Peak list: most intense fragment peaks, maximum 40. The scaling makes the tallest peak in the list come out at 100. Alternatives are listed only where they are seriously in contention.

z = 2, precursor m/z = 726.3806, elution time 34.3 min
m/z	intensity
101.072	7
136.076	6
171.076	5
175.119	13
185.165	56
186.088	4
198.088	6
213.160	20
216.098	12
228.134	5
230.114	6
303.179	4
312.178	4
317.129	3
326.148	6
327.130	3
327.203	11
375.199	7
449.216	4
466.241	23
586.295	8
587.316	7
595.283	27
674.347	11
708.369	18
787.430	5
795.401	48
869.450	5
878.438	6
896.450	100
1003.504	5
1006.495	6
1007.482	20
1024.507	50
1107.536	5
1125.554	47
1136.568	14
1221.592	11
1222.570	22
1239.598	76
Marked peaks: [(175.12, "y1"), (303.18, "y2"), (466.24, "y3"), (595.28, "y4"), (708.37, "y5"), (795.40, "y6"), (896.45, "y7"), (1024.51, "y8"), (1125.55, "y9"), (1239.60, "y10"), (213.16, "b2"), (327.20, "b3"), (449.22, "y3-NH3"), (878.44, "y7-H2O"), (1006.50, "y8-H2O"), (1007.48, "y8-NH3"), (1107.54, "y9-H2O"), (1221.59, "y10-H2O"), (1222.57, "y10-NH3"), (185.17, "a2"), (198.09, "int(NT-H2O)"), (216.10, "int(NT)"), (228.13, "int(IN)"), (230.11, "int(TQ)"), (101.07, "immonium Q"), (136.08, "immonium Y")]
Sequences that fit:
1. VINTQTSIEYQR: 99%
Modifications: none
Molecular formula: C62H102N18O22
Monoisotopic mass: 1450.7416 Da
Mass error: +3.5 ppm
Matched intensity: 87%
Backbone bonds with an ion: 10 of 11
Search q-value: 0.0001
Residues the ladder does not order: V1-I2

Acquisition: Organism(s): Schistosoma mansoni. Experimental condition: material: esophageal fragment; time: adult, 45 days after mouse infection. Proteolysis: trypsin.